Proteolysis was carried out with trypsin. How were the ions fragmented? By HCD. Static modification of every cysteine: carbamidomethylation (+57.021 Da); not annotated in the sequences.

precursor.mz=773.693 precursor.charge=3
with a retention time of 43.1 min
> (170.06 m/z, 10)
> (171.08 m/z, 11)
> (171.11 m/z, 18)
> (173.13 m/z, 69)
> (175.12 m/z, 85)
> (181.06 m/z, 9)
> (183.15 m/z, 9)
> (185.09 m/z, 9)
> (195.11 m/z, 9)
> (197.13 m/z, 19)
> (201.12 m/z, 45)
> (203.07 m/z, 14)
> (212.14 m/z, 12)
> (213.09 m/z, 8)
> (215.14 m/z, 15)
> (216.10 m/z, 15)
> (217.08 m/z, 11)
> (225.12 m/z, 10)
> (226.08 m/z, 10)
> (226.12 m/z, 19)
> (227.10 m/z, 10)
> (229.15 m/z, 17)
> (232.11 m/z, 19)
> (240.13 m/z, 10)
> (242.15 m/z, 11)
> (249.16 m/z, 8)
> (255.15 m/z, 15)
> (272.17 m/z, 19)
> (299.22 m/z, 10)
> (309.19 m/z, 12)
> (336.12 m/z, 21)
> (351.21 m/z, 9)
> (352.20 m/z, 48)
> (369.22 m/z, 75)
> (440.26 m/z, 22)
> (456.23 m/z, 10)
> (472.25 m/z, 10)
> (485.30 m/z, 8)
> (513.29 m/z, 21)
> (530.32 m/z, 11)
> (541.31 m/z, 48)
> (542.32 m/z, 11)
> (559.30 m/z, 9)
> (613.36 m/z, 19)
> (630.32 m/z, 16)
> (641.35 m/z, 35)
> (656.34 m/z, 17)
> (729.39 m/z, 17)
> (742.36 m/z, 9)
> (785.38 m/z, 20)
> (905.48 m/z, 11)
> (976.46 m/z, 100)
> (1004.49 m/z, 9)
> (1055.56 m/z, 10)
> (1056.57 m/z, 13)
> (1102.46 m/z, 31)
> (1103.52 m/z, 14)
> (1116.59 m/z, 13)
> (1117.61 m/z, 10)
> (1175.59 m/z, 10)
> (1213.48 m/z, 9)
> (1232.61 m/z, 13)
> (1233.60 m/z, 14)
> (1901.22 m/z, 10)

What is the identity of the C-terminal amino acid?
Arginine [R].

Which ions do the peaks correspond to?
* 171.11 = GI internal
* 175.12 = y1
* 195.11 = PP internal
* 203.07 = SD internal
* 216.10 = QS internal
* 217.08 = DT internal
* 242.15 = IQ internal
* 255.15 = y2-17
* 272.17 = y2
* 299.22 = a3
* 336.12 = YGD internal
* 351.21 = y3-18
* 352.20 = y3-17
* 369.22 = y3
* 440.26 = y4
* 485.30 = a4
* 513.29 = b4
* 541.31 = y5
* 641.35 = b5
* 656.34 = y6
* 785.38 = y7
* 976.46 = b8
* 1102.46 = y10
* 1213.48 = y11-17

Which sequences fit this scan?
RGIWQYGDIQSDDEDTAPPR, probability 0.99

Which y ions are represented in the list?
y1, y2, y3, y4, y5, y6, y7 and y10.

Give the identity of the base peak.
That peak, m/z 976.46, is b8: the first 8 residues (RGIWQYGD), charge 1+.